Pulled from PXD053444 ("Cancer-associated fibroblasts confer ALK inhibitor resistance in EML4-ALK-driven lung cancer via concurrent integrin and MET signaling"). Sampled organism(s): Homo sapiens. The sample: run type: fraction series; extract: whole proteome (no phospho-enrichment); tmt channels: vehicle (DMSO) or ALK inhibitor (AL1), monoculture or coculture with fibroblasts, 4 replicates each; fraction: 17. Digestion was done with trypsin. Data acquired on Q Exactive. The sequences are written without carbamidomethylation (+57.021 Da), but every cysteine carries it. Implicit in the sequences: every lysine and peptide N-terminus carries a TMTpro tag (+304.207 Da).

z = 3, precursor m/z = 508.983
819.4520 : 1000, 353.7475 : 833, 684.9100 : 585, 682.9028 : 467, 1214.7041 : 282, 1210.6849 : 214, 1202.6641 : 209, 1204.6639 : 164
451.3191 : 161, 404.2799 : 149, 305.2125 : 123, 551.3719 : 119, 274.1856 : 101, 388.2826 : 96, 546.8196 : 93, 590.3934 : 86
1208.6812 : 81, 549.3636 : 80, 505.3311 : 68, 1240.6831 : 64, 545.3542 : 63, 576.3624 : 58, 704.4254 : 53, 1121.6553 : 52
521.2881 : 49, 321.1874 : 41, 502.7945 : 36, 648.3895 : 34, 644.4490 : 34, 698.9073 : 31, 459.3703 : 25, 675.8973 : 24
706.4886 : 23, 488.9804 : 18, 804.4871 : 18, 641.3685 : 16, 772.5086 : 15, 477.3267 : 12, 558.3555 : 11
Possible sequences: {"VTAQDVRK": "very high, 99%"}
Mods: only the fixed ones
Calculated mass: 1523.9281 Da
Explained intensity: 47%
Organism: Homo sapiens
Precursor neutral mass: 1523.927 Da
Fragment matches:
intact tag: 305.2125
y3++: 353.7475
b1: 404.2799
y1: 451.3191
b2: 505.3311
b3-H2O: 558.3555
b3: 576.3624
y2-NH3: 590.3934
b4: 704.4254
y3: 706.4886
y4-NH3: 804.4871
b5: 819.4520
y7: 1121.6553